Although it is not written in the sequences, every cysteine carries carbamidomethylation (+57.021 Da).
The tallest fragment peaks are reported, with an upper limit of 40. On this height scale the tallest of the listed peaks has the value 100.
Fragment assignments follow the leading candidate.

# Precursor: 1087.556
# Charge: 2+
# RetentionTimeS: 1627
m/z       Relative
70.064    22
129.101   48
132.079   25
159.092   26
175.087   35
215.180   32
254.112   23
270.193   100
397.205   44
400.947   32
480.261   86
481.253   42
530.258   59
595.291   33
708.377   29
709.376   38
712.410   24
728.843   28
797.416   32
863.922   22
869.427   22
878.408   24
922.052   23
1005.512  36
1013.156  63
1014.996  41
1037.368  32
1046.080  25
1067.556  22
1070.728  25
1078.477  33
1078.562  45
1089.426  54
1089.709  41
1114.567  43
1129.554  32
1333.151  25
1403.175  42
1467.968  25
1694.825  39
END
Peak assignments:
Imm-P	70.064
y1-H2O	129.101
Imm-W	159.092
b2	270.193
y3	480.261
y4	595.291
y5	708.377
b6	712.410
b18-H2O++	1005.512
p-H2O++	1078.562
b10	1114.567
y10-H2O	1129.554
b16	1694.825
Ranked matches:
* LRPTPFPMSSPSPALDFWK (probable)
Mods: none | Theoretical neutral mass: 2173.1030 Da | Backbone bonds with an ion: 6 of 18 | Order taken from the database: L1-R2, P3-F6, P7-S10, P11-A14, F17-K19

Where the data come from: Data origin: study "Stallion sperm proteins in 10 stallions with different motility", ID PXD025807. Source species: Equus caballus. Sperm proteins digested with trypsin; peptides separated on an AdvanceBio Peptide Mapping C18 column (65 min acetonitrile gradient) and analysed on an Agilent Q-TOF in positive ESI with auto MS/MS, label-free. Experimental condition: material: spermatozoa; method: reversed-phase UHPLC, positive ESI, Q-TOF, auto MS/MS, label-free. The protease used was trypsin. Peptide fragmentation: CID.